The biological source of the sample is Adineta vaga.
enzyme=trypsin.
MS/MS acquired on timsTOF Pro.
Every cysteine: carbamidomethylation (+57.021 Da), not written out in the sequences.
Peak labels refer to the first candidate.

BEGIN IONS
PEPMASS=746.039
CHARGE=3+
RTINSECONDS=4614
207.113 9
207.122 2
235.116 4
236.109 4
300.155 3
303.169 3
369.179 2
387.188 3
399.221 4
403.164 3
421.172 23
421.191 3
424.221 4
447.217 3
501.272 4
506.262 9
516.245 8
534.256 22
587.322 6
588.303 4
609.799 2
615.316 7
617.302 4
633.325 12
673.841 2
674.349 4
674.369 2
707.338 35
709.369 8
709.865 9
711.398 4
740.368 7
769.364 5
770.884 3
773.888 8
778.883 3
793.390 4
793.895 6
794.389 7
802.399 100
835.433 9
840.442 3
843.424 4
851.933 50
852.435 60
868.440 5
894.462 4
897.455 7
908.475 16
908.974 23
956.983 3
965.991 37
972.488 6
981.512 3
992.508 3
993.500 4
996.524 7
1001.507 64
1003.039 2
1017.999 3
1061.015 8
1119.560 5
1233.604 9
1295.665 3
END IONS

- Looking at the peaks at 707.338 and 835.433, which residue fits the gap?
  Here the gap is 128.095, a match for lysine (K) with its residue mass of 128.095.

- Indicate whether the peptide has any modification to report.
  No reportable modification.

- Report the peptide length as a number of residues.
  20 amino acid residues.

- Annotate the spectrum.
  - y3 +NYK, 424.221
- y6 +PGE, 707.338
- y7 +K, 835.433
- y8 +H, 972.488
- y9 +F, 1119.560
- y10 +N, 1233.604
- y10++, 617.302
- y12++ +AL, 709.369
- y13++ +E, 773.888
- y14++ +G, 802.399
- y15++ +V, 851.933
- y16++ +L, 908.475
- y17++ +D, 965.991
- y18++ +A, 1001.507
- b4, 421.172
- b5 +L, 534.256
- b6 +V, 633.325
- y14-H2O++, 793.390
- y15-NH3++, 843.424
- y17-H2O++, 956.983
- y18-H2O++, 992.508
- b4-H2O, 403.164
- b5-H2O, 516.245
- b6-H2O, 615.316
- a2, 207.113
- a5, 506.262
- precursor-NH3+++, 740.368
- int ADL, 300.155
- y12++ iso1, 709.865
- y14-H2O++ iso1, 793.895
- y15++ iso1, 852.435
- y16++ iso1, 908.974

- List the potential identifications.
  SFADLVGEALNFHKPGENYK
Confidence in the match: 99%

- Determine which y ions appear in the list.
  y3, y6, y7, y8, y9, y10, y12, y13, y14, y15, y16, y17 and y18.

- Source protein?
  Probable glutamine--tRNA ligase (JYZ213_LOCUS26400, A0A814VUI0, Adineta steineri), residues 212 to 231 (other genes whose proteins hold it: 5).

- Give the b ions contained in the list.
  b4, b5 and b6.

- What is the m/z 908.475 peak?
  For m/z 908.475, the assignment is y16++: the last 16 residues (LVGEALNFHKPGENYK), charge 2+.